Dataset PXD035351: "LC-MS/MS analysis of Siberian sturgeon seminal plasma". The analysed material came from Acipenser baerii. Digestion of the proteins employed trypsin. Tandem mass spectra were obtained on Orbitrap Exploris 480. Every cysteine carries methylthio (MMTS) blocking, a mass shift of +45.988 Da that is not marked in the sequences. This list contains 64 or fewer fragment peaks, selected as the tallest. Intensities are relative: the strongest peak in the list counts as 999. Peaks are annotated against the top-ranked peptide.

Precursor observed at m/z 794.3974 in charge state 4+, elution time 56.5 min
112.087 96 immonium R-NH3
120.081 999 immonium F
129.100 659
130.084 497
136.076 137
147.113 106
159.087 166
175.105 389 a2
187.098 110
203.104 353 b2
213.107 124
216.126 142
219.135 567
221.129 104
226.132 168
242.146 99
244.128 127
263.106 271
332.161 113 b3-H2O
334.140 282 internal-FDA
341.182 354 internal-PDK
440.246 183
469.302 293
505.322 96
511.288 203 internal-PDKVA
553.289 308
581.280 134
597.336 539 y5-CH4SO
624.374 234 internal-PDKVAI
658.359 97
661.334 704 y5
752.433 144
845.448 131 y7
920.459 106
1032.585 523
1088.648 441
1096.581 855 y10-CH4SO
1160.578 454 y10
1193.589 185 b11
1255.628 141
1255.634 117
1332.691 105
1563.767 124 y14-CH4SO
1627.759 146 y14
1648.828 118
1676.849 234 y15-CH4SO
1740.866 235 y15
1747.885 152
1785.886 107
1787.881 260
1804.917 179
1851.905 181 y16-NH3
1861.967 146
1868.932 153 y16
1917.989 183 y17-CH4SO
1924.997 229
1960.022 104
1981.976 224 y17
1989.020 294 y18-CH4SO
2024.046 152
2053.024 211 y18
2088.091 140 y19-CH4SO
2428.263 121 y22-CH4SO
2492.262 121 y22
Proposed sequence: TTFDAFPDKVAIQLNDTHPAM[+15.9949]AIPELM[+15.9949]R (35%)
Precursor neutral mass: 3173.560 Da